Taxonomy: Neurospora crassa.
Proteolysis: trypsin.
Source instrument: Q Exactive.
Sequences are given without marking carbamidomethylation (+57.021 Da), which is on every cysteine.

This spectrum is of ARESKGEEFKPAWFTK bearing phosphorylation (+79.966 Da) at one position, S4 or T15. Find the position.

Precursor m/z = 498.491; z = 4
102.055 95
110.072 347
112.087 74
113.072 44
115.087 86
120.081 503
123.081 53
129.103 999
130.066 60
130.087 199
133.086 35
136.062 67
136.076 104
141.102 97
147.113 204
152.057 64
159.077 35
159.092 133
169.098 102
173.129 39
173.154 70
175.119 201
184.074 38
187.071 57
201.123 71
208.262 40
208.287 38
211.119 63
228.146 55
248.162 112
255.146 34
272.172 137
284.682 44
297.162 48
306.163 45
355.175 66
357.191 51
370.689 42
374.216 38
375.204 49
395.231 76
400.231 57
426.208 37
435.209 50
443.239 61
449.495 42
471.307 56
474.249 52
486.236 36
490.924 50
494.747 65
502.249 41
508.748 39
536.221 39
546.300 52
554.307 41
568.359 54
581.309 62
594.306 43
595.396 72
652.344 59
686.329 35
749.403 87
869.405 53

The assignment to S4 agrees with y2 at 248.162, y3 at 395.231 and y6 at 749.403, while the assignment to T15 does not. So it is S4: ARES[Phospho]KGEEFKPAWFTK.

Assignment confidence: 0.99
Peak labels:
- Imm-E, 102.055
- Imm-R-17, 112.087
- Imm-F, 120.081
- y1-18, 129.103
- y1-17, 130.087
- y1, 147.113
- Imm-W, 159.092
- b2-17, 211.119
- b2, 228.146
- y2, 248.162
- b6-98^2+, 306.163
- int PAW, 355.175
- b3, 357.191
- b7-98^2+, 370.689
- y6^2+, 375.204
- y3, 395.231
- b4-98, 426.208
- b8-98^2+, 435.209
- int PAWF, 502.249
- b9-98^2+, 508.748
- b5-98, 554.307
- y4, 581.309
- y5, 652.344
- y6, 749.403
- b8-98, 869.405